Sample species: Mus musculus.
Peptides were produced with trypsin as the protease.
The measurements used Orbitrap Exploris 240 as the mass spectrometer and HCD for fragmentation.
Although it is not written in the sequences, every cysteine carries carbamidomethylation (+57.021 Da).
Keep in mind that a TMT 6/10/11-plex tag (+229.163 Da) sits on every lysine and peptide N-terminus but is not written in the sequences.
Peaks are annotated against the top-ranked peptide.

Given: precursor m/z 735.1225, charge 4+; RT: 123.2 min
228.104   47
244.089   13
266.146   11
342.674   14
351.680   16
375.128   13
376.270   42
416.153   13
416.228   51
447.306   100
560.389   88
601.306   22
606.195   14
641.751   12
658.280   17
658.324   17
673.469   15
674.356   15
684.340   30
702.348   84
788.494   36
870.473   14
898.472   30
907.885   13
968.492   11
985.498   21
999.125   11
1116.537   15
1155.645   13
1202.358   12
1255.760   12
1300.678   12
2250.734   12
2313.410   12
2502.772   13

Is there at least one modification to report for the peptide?
No, none to report.

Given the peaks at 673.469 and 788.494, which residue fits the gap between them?
The observed gap, 115.025, agrees with the residue mass of aspartate (D), 115.027.

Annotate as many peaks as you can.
{"376.270": "y_1 +K", "447.306": "y_2 +A", "560.389": "y_3 +L", "673.469": "y_4 +I", "788.494": "y_5 +D", "416.228": "b_2 +AD", "601.306": "b_4 +GQ", "702.348": "b_5 +T", "898.472": "b_7 +PV", "985.498": "b_8 +S", "1116.537": "b_9 +M", "684.340": "b_5-H2O", "674.356": "a_5", "870.473": "a_7", "244.089": "internal QD", "375.128": "internal MQD", "658.280": "internal PVSMQD"}

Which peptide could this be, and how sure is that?
ADGQTPVSMQDMLTCATIDILAK
Match confidence: confident

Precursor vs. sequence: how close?
By calculation the m/z is 735.1339, which means an error of -15.4 ppm.

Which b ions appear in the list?
b2, b4, b5, b7, b8 and b9.

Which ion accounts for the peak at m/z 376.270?
At m/z 376.270: y_1, corresponding to the last residue (K), charge 1+.